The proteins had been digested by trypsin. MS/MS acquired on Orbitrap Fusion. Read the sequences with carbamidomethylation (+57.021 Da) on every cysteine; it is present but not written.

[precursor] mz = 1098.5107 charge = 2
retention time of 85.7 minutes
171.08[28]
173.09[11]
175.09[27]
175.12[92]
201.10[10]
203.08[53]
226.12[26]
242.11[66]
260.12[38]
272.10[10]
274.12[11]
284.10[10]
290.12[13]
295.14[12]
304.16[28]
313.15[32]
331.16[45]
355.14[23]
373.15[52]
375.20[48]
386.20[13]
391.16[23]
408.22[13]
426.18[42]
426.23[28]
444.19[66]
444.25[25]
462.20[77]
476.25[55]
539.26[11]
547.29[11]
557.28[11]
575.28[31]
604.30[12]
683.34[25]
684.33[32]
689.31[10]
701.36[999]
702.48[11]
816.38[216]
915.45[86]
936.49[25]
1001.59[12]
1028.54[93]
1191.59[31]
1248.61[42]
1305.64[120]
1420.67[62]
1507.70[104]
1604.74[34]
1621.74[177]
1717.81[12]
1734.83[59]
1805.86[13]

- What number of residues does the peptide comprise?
  It has 21 residues.

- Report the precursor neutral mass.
  Take the m/z, subtract 1.00728, multiply what remains by 2, and you get 2195.007 Da.

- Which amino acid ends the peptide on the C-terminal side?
  R, that is, arginine.

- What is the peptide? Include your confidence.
  #1 AMSTAINSDGGYLVDPQTAER (prob. 99%)

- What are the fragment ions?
  y6 (701.36), y7 (816.38), y15 (1621.74), y12 (1305.64), y14 (1507.70), y9 (1028.54), y1 (175.12), y8 (915.45), b5 (462.20), b5-H2O (444.19), internal-STA-H2O (242.11), y13 (1420.67), y16 (1734.83), y4 (476.25), b2 (203.08), b4-H2O (373.15), y3 (375.20), y11 (1248.61), internal-STA (260.12), y6-NH3 (684.33), y10 (1191.59), b6 (575.28), y2 (304.16), a2 (175.09), internal-PQ (226.12), y6-H2O (683.34), b4 (391.16), b3 (290.12), y17 (1805.86), internal-AINS (386.20), y5 (604.30), a6 (547.29), b6-H2O (557.28), internal-TA (173.09), b3-H2O (272.10)

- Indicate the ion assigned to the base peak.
  m/z 701.36 = y6; the last 6 residues (PQTAER), charge 1+.

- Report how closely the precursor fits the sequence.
  That is an error of -4.4 ppm, since the calculated m/z is 1098.5155.